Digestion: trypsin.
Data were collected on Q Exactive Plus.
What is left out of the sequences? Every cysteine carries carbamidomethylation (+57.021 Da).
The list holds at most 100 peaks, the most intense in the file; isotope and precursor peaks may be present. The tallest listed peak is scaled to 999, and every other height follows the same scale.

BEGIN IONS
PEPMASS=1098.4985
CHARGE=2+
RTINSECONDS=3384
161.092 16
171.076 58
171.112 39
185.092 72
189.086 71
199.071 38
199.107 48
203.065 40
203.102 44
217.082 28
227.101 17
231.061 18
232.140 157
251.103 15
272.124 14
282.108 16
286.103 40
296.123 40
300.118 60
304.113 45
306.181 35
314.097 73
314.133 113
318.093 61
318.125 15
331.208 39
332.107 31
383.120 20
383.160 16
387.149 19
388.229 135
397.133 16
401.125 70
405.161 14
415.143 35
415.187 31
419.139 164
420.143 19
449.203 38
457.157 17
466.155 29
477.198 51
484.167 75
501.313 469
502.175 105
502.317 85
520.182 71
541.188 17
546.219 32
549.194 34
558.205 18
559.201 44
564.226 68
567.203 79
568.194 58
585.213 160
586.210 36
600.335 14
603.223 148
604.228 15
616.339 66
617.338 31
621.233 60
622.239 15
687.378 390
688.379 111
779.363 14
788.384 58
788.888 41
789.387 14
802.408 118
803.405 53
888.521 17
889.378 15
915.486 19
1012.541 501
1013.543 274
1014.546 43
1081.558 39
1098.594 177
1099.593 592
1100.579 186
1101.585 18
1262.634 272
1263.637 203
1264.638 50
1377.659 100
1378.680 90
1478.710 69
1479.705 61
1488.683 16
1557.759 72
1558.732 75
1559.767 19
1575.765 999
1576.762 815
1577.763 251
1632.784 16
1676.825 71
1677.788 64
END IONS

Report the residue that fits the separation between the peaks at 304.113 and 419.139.
For a gap of 115.026, the match is aspartate (D), with residue mass 115.027.

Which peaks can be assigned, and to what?
232.140	y2 +GR
331.208	y3 +V
388.229	y4 +G
501.313	y5 +L
616.339	y6 +D
687.378	y7 +A
802.408	y8 +D
915.486	y9 +I
1012.541	y10 +P
1262.634	y12 +YS
1377.659	y13 +D
1478.710	y14 +T
1575.765	y15 +P
788.384	y15^2
189.086	b2 +TS
304.113	b3 +D
419.139	b4 +D
520.182	b5 +T
621.233	b6 +T
1081.558	y11-18
1557.759	y15-18
1558.732	y15-17
171.076	b2-18
286.103	b3-18
401.125	b4-18
502.175	b5-18
603.223	b6-18
161.092	a2
171.112	internal LG
185.092	internal SP
199.071	internal DT-18
199.107	internal TP
203.065	internal SD
203.102	internal TT
217.082	internal DT
231.061	internal DD
251.103	internal YS
296.123	internal PTD-18
314.097	internal DDT-18
314.133	internal PTD
318.093	internal SDD
332.107	internal DDT
477.198	internal PTDY
564.226	internal PTDYS
420.143	b4 iso1
502.317	y5 iso1
604.228	b6-18 iso1
617.338	y6 iso1
622.239	b6 iso1
688.379	y7 iso1
788.888	y15^2 iso1
789.387	y15^2 iso2
803.405	y8 iso1
1013.543	y10 iso1
1014.546	y10 iso2
1263.637	y12 iso1
1264.638	y12 iso2
1479.705	y14 iso1
1576.762	y15 iso1
1577.763	y15 iso2

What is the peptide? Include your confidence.
TSDDTTPTDYSPIDADLGVGR [0.99]

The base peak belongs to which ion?
At m/z 1575.765 the ion is y15, which denotes the last 15 residues (PTDYSPIDADLGVGR), charge 1+.

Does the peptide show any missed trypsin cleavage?
Zero missed sites.